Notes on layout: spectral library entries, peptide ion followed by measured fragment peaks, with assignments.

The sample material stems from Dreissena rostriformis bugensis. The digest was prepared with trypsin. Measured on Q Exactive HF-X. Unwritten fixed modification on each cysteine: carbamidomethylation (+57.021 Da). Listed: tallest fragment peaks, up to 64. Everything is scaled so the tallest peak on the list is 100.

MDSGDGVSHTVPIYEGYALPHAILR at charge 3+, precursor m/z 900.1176
1. 102.055:2 <imm(E)>
2. 104.053:5 <imm(M)>
3. 110.072:3 <imm(H)>
4. 120.081:3
5. 129.102:2
6. 136.076:36 <imm(Y)>
7. 175.119:8 <y(1)>
8. 183.149:15 <internal PI-CO>
9. 211.144:13 <internal PI>
10. 225.099:3 <internal SH>
11. 235.120:7 <internal PH>
12. 247.075:7 <b(2)>
13. 263.139:3
14. 265.119:4 <internal YE-CO>
15. 288.203:3 <y(2)>
16. 292.130:5 <internal GYA>
17. 293.111:6 <internal YE>
18. 305.195:9 <y(5)²⁺>
19. 350.134:11 <internal YEG>
20. 353.722:22 <y(6)²⁺>
21. 374.205:7 <internal PIY>
22. 401.286:4 <y(3)>
23. 407.203:3
24. 419.241:4 <internal ALPH>
25. 425.214:4 <internal VSHT>
26. 472.324:9 <y(4)>
27. 503.249:5 <internal PIYE>
28. 533.716:3
29. 560.271:5 <internal PIYEG>
30. 581.300:3
31. 592.257:4 <b(12)²⁺>
32. 609.381:7 <y(5)>
33. 648.798:3 <b(13)²⁺>
34. 689.409:3 <y(6)-NH3>
35. 695.342:3
36. 706.435:100 <y(6)>
37. 723.324:3
38. 724.397:7
39. 794.367:3
40. 807.442:3
41. 819.520:22 <y(7)>
42. 822.377:4
43. 823.370:4 <b(16)²⁺>
44. 823.861:3
45. 840.383:5
46. 886.335:3 <b(9)>
47. 890.558:27 <y(8)>
48. 908.509:3
49. 955.410:4
50. 969.370:5 <b(10)-H2O>
51. 987.377:7 <b(10)>
52. 1042.427:4
53. 1050.495:4
54. 1053.626:9 <y(9)>
55. 1068.442:16 <b(11)-H2O>
56. 1086.449:25 <b(11)>
57. 1110.640:25 <y(10)>
58. 1239.683:14 <y(11)>
59. 1296.593:12 <b(13)>
60. 1402.755:10 <y(12)>
61. 1459.651:3 <b(14)>
62. 1612.899:7 <y(14)>
63. 1613.867:6
64. 1645.700:4 <b(16)>
Match confidence: 99%

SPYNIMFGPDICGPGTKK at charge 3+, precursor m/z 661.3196
1. 101.071:10
2. 104.053:9 <imm(M)>
3. 110.071:14
4. 120.081:28 <imm(F)>
5. 129.102:27 <y(1)-H2O>
6. 136.076:61 <imm(Y)>
7. 147.112:17 <y(1)>
8. 157.097:16 <a(2)>
9. 159.092:12
10. 173.092:9
11. 173.129:10
12. 175.119:16
13. 185.092:13 <b(2)>
14. 186.088:11
15. 187.144:23
16. 197.128:8
17. 199.107:11
18. 200.103:8
19. 200.139:15
20. 201.123:11
21. 213.087:11
22. 215.139:16
23. 227.101:12
24. 228.135:11
25. 249.159:28
26. 261.157:18
27. 270.108:9 <internal GPD>
28. 278.112:9
29. 300.128:12
30. 413.214:10
31. 421.186:9
32. 462.199:10 <b(4)>
33. 481.272:8
34. 530.327:8 <y(5)>
35. 536.779:11 <y(10)²⁺>
36. 553.790:17
37. 565.289:14 <y(11)²⁺>
38. 575.280:8 <b(5)>
39. 584.313:9
40. 587.352:24 <y(6)>
41. 607.250:8
42. 616.357:8
43. 694.372:8
44. 747.378:32 <y(7)>
45. 774.402:9
46. 790.881:12
47. 797.450:100
48. 823.315:14
49. 826.896:10
50. 854.355:14
51. 860.462:9 <y(8)>
52. 867.409:9
53. 867.912:11
54. 880.474:18
55. 910.551:15
56. 936.403:13
57. 960.489:8
58. 1009.510:10
59. 1010.575:11
60. 1037.553:10
61. 1072.538:9 <y(10)>
62. 1083.481:16
63. 1106.572:13
64. 1129.559:16 <y(11)>
Match confidence: 99%

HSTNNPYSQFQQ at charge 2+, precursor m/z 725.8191
1. 101.071:35 <imm(Q)>
2. 102.055:13
3. 110.072:46 <imm(H)>
4. 116.071:17
5. 120.081:76 <imm(F)>
6. 129.066:12 <y(1)-H2O>
7. 129.102:63
8. 129.111:11
9. 130.050:51 <y(1)-NH3>
10. 130.086:14
11. 133.042:11
12. 136.075:28 <imm(Y)>
13. 147.076:65 <y(1)>
14. 147.112:26
15. 165.102:13
16. 175.119:23
17. 201.122:24
18. 212.102:11 <internal NP>
19. 216.097:35 <internal TN>
20. 223.071:11
21. 225.098:27 <b(2)>
22. 226.153:10
23. 229.118:10
24. 240.098:20
25. 241.081:30
26. 250.122:10
27. 255.144:23
28. 257.125:74 <y(2)-H2O>
29. 258.108:64 <y(2)-NH3>
30. 275.134:23 <y(2)>
31. 276.134:39 <internal QF>
32. 311.135:17
33. 314.206:10
34. 326.144:28 <b(3)>
35. 363.164:12 <internal SQF>
36. 368.229:10
37. 393.680:15
38. 405.173:13 <y(3)-NH3>
39. 407.675:9 <b(7)²⁺>
40. 409.662:17
41. 409.721:14
42. 413.189:12
43. 440.189:13 <b(4)>
44. 451.191:12 <b(8)²⁺>
45. 476.213:12 <internal PYSQ>
46. 491.219:11 <internal SQFQ>
47. 536.217:17 <b(5)-H2O>
48. 537.209:18 <b(5)-NH3>
49. 554.232:100 <b(5)>
50. 609.298:13
51. 651.281:11 <b(6)>
52. 708.351:11
53. 780.372:12
54. 797.317:14 <b(7)-NH3>
55. 814.351:50 <b(7)>
56. 883.360:19 <b(8)-H2O>
57. 901.372:14 <b(8)>
58. 1011.418:22 <b(9)-H2O>
59. 1012.411:22 <b(9)-NH3>
60. 1029.430:27 <b(9)>
61. 1148.501:12 <a(10)>
62. 1176.487:15 <b(10)>
63. 1177.518:12
64. 1263.317:11
Match confidence: 99%

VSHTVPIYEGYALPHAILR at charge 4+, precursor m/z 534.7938
1. 101.071:8
2. 102.055:16 <imm(E)>
3. 110.072:34 <imm(H)>
4. 120.081:39
5. 129.102:34
6. 136.076:100 <imm(Y)>
7. 147.112:15
8. 157.134:11
9. 159.092:17
10. 166.061:10
11. 170.060:8
12. 175.119:25 <y(1)>
13. 183.113:8
14. 183.148:13
15. 185.165:9
16. 193.097:12
17. 197.129:8
18. 201.123:16
19. 211.143:9
20. 213.574:9
21. 215.138:8
22. 221.092:12
23. 223.155:10
24. 228.134:17
25. 229.118:18
26. 231.114:9
27. 251.151:20
28. 265.119:12
29. 292.130:28 <internal GYA>
30. 305.194:14 <y(5)²⁺>
31. 306.156:16 <b(3)-H2O>
32. 311.171:14 <b(6)²⁺>
33. 331.218:14
34. 332.122:10 <internal YEG-H2O>
35. 350.133:8 <internal YEG>
36. 353.721:25 <y(6)²⁺>
37. 354.217:9
38. 407.203:11 <b(4)-H2O>
39. 410.395:9
40. 468.291:15
41. 472.322:11 <y(4)>
42. 480.252:8
43. 505.264:9
44. 506.270:23 <b(5)-H2O>
45. 524.280:20 <b(5)>
46. 585.331:11
47. 587.308:21
48. 591.359:11
49. 603.331:9
50. 636.836:36
51. 653.358:9
52. 686.373:45
53. 699.334:19
54. 704.374:8
55. 706.433:95 <y(6)>
56. 734.410:8 <b(7)>
57. 735.369:26
58. 743.885:50
59. 812.420:12
60. 819.522:9 <y(7)>
61. 882.439:10
62. 890.549:17 <y(8)>
63. 911.486:12
64. 1110.639:8 <y(10)>
Match confidence: 99%